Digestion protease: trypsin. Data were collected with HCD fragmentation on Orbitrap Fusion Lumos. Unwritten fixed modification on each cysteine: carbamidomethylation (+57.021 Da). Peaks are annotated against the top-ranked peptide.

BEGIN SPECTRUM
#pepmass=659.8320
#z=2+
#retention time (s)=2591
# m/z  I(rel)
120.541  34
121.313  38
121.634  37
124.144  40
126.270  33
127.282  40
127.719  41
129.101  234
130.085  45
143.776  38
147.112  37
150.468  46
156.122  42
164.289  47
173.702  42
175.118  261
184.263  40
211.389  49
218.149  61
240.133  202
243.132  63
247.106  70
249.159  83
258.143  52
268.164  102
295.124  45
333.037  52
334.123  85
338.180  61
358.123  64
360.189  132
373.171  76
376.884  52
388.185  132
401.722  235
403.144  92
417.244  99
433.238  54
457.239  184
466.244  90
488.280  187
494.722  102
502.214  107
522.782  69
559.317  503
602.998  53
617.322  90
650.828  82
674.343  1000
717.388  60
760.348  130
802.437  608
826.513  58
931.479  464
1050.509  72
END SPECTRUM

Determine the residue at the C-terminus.
It is arginine (R).

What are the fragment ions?
- 674.34: y6
- 802.44: y7
- 559.32: y5
- 931.48: y8
- 175.12: y1
- 401.72: y7(2+)
- 240.13: internal EK-18
- 488.28: y4
- 457.24: y8-18(2+)
- 388.19: b3
- 360.19: a3
- 760.35: b6
- 417.24: y3
- 466.24: y8(2+)
- 650.83: prec-18(2+)
- 373.17: internal EKD
- 247.11: a2
- 522.78: y9(2+)
- 243.13: internal IE
- 258.14: internal EK

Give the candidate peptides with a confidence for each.
(pyro)-QYIEKDAALER, 99%

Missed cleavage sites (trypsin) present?
The sequence shows 1: after K5.